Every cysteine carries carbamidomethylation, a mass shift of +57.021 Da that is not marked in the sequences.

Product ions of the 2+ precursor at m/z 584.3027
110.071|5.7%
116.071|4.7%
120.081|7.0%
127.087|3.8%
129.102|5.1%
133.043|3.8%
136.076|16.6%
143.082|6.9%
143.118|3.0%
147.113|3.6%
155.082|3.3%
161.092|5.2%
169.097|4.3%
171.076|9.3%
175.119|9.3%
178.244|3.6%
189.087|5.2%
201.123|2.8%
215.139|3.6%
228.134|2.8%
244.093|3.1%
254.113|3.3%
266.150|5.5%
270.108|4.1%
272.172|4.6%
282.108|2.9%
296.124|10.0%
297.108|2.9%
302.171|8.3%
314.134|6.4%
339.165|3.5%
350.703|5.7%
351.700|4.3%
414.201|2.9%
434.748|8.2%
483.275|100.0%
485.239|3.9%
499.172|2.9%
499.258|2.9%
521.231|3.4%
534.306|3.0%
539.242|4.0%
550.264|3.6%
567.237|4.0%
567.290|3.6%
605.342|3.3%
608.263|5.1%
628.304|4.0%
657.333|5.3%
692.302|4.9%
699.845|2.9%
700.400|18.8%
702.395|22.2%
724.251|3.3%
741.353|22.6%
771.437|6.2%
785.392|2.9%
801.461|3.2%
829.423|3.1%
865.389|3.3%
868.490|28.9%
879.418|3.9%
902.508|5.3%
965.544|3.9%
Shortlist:
  DSPPAPIVSER [99%]
Modified residues: none
Elemental formula: C50H82N14O18
Calculated mass: 1166.5932 Da
Error: -2.0 ppm
Source protein: Procollagen C-endopeptidase enhancer 2 (PCOLCE2, Q9UKZ9)
Species: Homo sapiens
Observed mass: 1166.591 Da
Order not shown by the fragments: D1-S2, P6-E10
Explained peaks:
110.071|5.7% "unassigned"
116.071|4.7% "unassigned"
120.081|7.0% "unassigned"
127.087|3.8% "unassigned"
129.102|5.1% "unassigned"
133.043|3.8% "unassigned"
136.076|16.6% "unassigned"
143.082|6.9% "unassigned"
143.118|3.0% "unassigned"
147.113|3.6% "unassigned"
155.082|3.3% "unassigned"
161.092|5.2% "unassigned"
169.097|4.3% "int PA"
171.076|9.3% "unassigned"
175.119|9.3% "y1"
178.244|3.6% "unassigned"
189.087|5.2% "unassigned"
201.123|2.8% "unassigned"
215.139|3.6% "unassigned"
228.134|2.8% "unassigned"
244.093|3.1% "unassigned"
254.113|3.3% "unassigned"
266.150|5.5% "int PPA"
270.108|4.1% "unassigned"
272.172|4.6% "unassigned"
282.108|2.9% "b3-H2O"
296.124|10.0% "unassigned"
297.108|2.9% "unassigned"
302.171|8.3% "unassigned"
314.134|6.4% "unassigned"
339.165|3.5% "unassigned"
350.703|5.7% "y6(2+)"
351.700|4.3% "unassigned"
414.201|2.9% "unassigned"
434.748|8.2% "y8(2+)"
483.275|100.0% "y9(2+)"
485.239|3.9% "unassigned"
499.172|2.9% "unassigned"
499.258|2.9% "unassigned"
521.231|3.4% "unassigned"
534.306|3.0% "unassigned"
539.242|4.0% "unassigned"
550.264|3.6% "unassigned"
567.237|4.0% "unassigned"
567.290|3.6% "unassigned"
605.342|3.3% "unassigned"
608.263|5.1% "unassigned"
628.304|4.0% "unassigned"
657.333|5.3% "unassigned"
692.302|4.9% "unassigned"
699.845|2.9% "unassigned"
700.400|18.8% "y6"
702.395|22.2% "unassigned"
724.251|3.3% "unassigned"
741.353|22.6% "unassigned"
771.437|6.2% "y7"
785.392|2.9% "unassigned"
801.461|3.2% "unassigned"
829.423|3.1% "unassigned"
865.389|3.3% "unassigned"
868.490|28.9% "y8"
879.418|3.9% "unassigned"
902.508|5.3% "unassigned"
965.544|3.9% "y9"

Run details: Sample organism: Homo sapiens. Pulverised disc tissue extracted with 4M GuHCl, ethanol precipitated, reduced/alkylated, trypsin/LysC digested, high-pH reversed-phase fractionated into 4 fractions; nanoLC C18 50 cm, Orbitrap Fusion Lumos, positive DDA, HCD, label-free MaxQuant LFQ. Experimental condition: material: intervertebral disc; extract: 4M guanidine hydrochloride extract, tryptic peptides; fraction: high pH reversed-phase fraction 2. Digestion: trypsin. These are HCD spectra acquired on Orbitrap Fusion Lumos.